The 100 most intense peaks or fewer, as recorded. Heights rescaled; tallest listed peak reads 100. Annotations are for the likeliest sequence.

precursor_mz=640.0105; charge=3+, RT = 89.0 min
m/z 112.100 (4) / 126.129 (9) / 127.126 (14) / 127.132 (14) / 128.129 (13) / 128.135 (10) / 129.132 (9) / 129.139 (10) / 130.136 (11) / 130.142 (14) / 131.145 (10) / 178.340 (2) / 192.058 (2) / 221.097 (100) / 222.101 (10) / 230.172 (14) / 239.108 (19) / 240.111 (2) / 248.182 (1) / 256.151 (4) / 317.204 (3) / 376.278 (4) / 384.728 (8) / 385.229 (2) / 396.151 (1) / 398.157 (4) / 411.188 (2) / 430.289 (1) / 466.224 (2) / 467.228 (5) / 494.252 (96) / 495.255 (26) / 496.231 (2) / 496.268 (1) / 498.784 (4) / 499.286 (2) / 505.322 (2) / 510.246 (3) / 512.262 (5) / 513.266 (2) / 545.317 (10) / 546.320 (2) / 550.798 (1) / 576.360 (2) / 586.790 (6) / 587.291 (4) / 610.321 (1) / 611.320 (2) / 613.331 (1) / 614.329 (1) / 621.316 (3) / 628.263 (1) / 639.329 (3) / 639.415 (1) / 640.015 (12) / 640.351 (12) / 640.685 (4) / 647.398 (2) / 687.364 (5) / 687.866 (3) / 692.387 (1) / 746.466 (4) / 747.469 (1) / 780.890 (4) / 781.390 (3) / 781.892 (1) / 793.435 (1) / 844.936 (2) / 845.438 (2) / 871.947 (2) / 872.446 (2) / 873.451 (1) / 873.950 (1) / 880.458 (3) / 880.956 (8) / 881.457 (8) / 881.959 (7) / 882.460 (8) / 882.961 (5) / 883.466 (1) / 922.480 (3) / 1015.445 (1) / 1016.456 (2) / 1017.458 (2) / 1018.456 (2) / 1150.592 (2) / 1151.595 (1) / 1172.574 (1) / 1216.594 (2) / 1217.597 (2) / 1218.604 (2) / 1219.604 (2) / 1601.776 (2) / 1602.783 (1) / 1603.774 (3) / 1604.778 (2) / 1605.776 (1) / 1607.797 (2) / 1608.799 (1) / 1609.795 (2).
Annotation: 230.17 tag ion, 130.14 tag reporter, 127.13 tag reporter, 127.13 tag reporter, 128.13 tag reporter, 640.02 parent+++, 640.35 parent+++ M+1, 130.14 tag reporter, 128.14 tag reporter, 131.15 tag reporter, 545.32 b3, 129.14 tag reporter, 126.13 tag reporter, 129.13 tag reporter, 687.36 y10++, 640.69 parent+++ M+2, 376.28 y1, 498.78 y7++, 746.47 y5, 687.87 y10++ M+1, 317.20 b1, 922.48 b6, 546.32 b3 M+1, 647.40 y4, 499.29 y7++ M+1, 505.32 y2, 576.36 y3, 430.29 b2, 692.39 b4, 747.47 y5 M+1, 1172.57 b8, 793.44 b5
Peptide candidates:
1) [TMT6plex]-SLDFTELDVAAEK[TMT6plex] with a sodium ion in place of a proton (+21.982 Da); the site is not settled (40%)

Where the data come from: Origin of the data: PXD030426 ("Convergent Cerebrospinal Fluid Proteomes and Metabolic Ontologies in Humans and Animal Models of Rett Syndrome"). Species in the dataset: Homo sapiens and Rattus norvegicus. Digestion of the proteins employed trypsin. Run on Orbitrap Fusion Lumos, fragmented with HCD.